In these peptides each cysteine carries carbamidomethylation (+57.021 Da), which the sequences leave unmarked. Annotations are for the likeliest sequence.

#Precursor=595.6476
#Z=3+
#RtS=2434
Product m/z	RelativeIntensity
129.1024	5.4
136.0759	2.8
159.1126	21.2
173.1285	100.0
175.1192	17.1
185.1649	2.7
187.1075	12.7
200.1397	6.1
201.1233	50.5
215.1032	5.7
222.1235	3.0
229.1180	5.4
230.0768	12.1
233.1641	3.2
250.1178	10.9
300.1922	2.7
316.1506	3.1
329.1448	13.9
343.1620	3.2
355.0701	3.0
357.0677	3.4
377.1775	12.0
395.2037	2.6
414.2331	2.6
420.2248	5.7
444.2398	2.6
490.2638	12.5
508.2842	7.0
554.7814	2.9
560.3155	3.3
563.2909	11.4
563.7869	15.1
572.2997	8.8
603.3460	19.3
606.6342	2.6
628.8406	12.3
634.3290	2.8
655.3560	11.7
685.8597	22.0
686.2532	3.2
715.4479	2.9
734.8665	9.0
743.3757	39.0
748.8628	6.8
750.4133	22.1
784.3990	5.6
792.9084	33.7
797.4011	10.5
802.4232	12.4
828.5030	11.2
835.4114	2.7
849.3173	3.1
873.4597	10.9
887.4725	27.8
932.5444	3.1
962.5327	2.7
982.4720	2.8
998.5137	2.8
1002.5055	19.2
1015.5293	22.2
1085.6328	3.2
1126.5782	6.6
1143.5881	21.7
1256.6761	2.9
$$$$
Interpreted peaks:
m/z 173.1285: a2
m/z 201.1233: b2
m/z 743.3757: y12 2+
m/z 792.9084: y13 2+
m/z 887.4725: y7
m/z 1015.5293: y8
m/z 750.4133: y6
m/z 685.8597: y11 2+
m/z 1143.5881: y9
m/z 603.3460: y5
m/z 175.1192: y1
m/z 563.7869: y9-NH3 2+
m/z 329.1448: int(VDN)
m/z 187.1075: int(VD-CO)
m/z 490.2638: y4
m/z 628.8406: y10 2+
m/z 230.0768: int(DN)
m/z 377.1775: y3
m/z 563.2909: y9-H2O 2+
m/z 797.4011: b14-NH3 2+
m/z 734.8665: y12-NH3 2+
m/z 572.2997: y9 2+
m/z 215.1032: int(VD)
m/z 784.3990: y13-NH3 2+
m/z 343.1620: int(DNI)
m/z 316.1506: int(LSD)
m/z 1256.6761: y10
m/z 998.5137: y8-NH3
m/z 300.1922: b3
m/z 444.2398: y7 2+
Candidate sequences:
1) SLVDNIQQHFLLSDR (99%)
Share of listed intensity explained: 73%
Bonds covered: 12 of 14
Protein match: Acidic fibroblast growth factor intracellular-binding protein (FIBP, O43427)
Organism: Homo sapiens
Precursor neutral mass: 1783.921 Da
Order taken from the database: S1-L2, S13-D14

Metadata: Sample from Homo sapiens. Recorded for this sample: run type: fraction series; strain: Hep3B; material: cells; health: hepatocellular carcinoma; method: Q Exactive, data-dependent LC-MS/MS; fraction: fraction 14. Ion dissociation was performed by HCD.